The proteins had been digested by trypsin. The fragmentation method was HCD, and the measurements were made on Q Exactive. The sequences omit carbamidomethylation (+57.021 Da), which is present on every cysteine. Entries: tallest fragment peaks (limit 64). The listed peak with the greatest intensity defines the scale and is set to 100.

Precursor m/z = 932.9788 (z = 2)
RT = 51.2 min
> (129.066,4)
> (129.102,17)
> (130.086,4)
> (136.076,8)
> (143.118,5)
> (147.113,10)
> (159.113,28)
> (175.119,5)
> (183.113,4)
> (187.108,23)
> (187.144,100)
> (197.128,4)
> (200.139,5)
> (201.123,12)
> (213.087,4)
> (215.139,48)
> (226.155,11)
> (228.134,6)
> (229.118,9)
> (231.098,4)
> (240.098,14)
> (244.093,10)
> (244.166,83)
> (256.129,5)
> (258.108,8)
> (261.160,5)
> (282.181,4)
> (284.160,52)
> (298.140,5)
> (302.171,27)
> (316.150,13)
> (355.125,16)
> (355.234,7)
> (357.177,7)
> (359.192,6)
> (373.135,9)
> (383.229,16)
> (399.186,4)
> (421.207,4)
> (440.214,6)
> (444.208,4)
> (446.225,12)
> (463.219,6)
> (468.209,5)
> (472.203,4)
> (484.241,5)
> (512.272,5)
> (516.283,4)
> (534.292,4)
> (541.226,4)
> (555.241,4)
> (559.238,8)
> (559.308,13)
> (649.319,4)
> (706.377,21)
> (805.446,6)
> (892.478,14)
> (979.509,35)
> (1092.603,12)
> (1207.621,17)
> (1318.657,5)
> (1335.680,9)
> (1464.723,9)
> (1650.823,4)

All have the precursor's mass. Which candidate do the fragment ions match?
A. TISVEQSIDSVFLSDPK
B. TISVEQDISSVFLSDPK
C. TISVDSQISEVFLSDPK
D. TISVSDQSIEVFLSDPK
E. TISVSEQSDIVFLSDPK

Option B. Matched b and y ions per candidate: 14 for A, 16 for B, 11 for C, 11 for D and 11 for E.

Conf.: 99%
Peak annotations: 187.144 a2, 244.166 y2, 284.160 b3-H2O, 215.139 b2, 979.509 y9, 159.113 int SV-CO, 302.171 b3, 187.108 int SV, 706.377 y6, 129.102 y1-H2O, 1207.621 y11, 383.229 b4-H2O, 355.125 int EQD-H2O, 240.098 int EQ-H2O, 892.478 y8, 559.308 y5, 316.150 int SVE, 446.225 y4, 201.123 int IS, 1092.603 y10, 226.155 y2-H2O, 147.113 y1, 244.093 int QD, 229.118 int VE, 373.135 int EQD, 1464.723 y13, 1335.680 y12, 258.108 int EQ, 357.177 int VEQ, 805.446 y7, 359.192 y3, 463.219 int FLSD, 298.140 int SVE-H2O, 512.272 b5-H2O, 1318.657 y12-NH3, 261.160 int FL, 130.086 y1-NH3, 421.207 int SSVF, 197.128 b2-H2O, 183.113 int IS-H2O, 444.208 int SVEQ, 213.087 int DP, 472.203 int VEQD, 1650.823 y15